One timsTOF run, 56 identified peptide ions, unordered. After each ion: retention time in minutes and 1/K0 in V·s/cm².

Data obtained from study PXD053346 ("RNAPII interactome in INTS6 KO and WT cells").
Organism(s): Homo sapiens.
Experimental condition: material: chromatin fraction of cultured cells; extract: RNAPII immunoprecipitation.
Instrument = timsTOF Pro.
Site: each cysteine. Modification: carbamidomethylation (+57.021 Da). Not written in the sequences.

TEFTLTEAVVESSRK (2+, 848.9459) RT 26.1 min; 1/K0 = 1.117
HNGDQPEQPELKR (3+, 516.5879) RT 7.9 min; 1/K0 = 0.797
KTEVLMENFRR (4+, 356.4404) RT 15.8 min; 1/K0 = 0.707
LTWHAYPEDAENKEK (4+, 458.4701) RT 15.5 min; 1/K0 = 0.779
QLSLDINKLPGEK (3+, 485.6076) RT 25.7 min; 1/K0 = 0.776
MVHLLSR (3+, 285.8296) RT 15.3 min; 1/K0 = 0.678
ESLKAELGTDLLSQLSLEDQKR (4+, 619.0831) RT 34.2 min; 1/K0 = 0.872
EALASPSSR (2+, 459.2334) RT 14.7 min; 1/K0 = 0.795
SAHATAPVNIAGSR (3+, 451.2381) RT 12.2 min; 1/K0 = 0.749
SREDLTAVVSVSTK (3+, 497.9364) RT 20.1 min; 1/K0 = 0.815
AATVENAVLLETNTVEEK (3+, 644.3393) RT 28.6 min; 1/K0 = 0.907
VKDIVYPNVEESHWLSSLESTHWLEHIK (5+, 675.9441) RT 35.8 min; 1/K0 = 0.898
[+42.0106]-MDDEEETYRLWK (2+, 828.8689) RT 29.9 min; 1/K0 = 1.057
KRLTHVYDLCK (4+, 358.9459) RT 10.1 min; 1/K0 = 0.709
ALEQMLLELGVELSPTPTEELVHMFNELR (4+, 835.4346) RT 42.9 min; 1/K0 = 1.043
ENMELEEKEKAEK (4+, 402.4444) RT 8.6 min; 1/K0 = 0.715
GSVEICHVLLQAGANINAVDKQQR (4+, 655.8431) RT 30.6 min; 1/K0 = 0.877
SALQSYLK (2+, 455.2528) RT 20.3 min; 1/K0 = 0.803
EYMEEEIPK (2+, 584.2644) RT 19.0 min; 1/K0 = 0.912
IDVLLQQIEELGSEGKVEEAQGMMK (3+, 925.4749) RT 41.1 min; 1/K0 = 0.996
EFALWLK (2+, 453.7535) RT 34.1 min; 1/K0 = 0.793
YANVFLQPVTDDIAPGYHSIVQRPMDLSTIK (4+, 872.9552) RT 36.5 min; 1/K0 = 0.985
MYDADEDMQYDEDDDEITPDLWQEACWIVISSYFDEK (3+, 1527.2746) RT 43.1 min; 1/K0 = 1.306
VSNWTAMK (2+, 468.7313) RT 16.3 min; 1/K0 = 0.787
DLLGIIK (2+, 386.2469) RT 33.4 min; 1/K0 = 0.739
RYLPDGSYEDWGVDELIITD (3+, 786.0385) RT 41.4 min; 1/K0 = 0.930
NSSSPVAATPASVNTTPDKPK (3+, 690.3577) RT 13.5 min; 1/K0 = 0.948
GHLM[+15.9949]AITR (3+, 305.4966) RT 8.6 min; 1/K0 = 0.681
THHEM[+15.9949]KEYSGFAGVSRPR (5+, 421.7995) RT 10.2 min; 1/K0 = 0.759
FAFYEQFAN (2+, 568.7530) RT 35.1 min; 1/K0 = 0.834
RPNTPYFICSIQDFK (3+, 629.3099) RT 30.7 min; 1/K0 = 0.854
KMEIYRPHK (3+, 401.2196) RT 7.8 min; 1/K0 = 0.741
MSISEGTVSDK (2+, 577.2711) RT 14.6 min; 1/K0 = 0.866
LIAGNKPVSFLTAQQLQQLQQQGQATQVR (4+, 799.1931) RT 31.4 min; 1/K0 = 1.005
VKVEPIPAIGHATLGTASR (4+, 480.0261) RT 22.1 min; 1/K0 = 0.811
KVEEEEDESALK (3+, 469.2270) RT 9.4 min; 1/K0 = 0.700
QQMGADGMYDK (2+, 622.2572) RT 12.6 min; 1/K0 = 0.893
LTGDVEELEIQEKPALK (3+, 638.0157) RT 24.1 min; 1/K0 = 0.884
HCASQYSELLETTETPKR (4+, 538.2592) RT 19.1 min; 1/K0 = 0.817
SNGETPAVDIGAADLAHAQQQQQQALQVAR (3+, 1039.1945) RT 28.6 min; 1/K0 = 1.037
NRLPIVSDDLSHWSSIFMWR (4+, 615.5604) RT 42.4 min; 1/K0 = 0.870
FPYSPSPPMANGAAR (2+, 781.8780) RT 22.9 min; 1/K0 = 1.009
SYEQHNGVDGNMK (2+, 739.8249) RT 8.1 min; 1/K0 = 0.952
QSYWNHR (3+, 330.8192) RT 9.9 min; 1/K0 = 0.673
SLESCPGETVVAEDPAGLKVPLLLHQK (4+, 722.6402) RT 31.9 min; 1/K0 = 0.966
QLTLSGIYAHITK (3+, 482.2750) RT 29.5 min; 1/K0 = 0.796
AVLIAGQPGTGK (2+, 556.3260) RT 16.2 min; 1/K0 = 0.879
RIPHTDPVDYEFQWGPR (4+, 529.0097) RT 26.5 min; 1/K0 = 0.813
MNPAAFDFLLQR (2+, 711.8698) RT 40.6 min; 1/K0 = 0.952
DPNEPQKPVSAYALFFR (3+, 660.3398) RT 34.2 min; 1/K0 = 0.907
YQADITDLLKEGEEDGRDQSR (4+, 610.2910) RT 28.0 min; 1/K0 = 0.873
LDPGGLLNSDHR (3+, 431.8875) RT 20.7 min; 1/K0 = 0.773
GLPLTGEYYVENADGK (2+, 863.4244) RT 27.7 min; 1/K0 = 1.065
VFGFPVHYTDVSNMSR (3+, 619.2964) RT 29.8 min; 1/K0 = 0.834
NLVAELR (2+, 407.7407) RT 20.5 min; 1/K0 = 0.790
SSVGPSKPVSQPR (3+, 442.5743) RT 7.6 min; 1/K0 = 0.715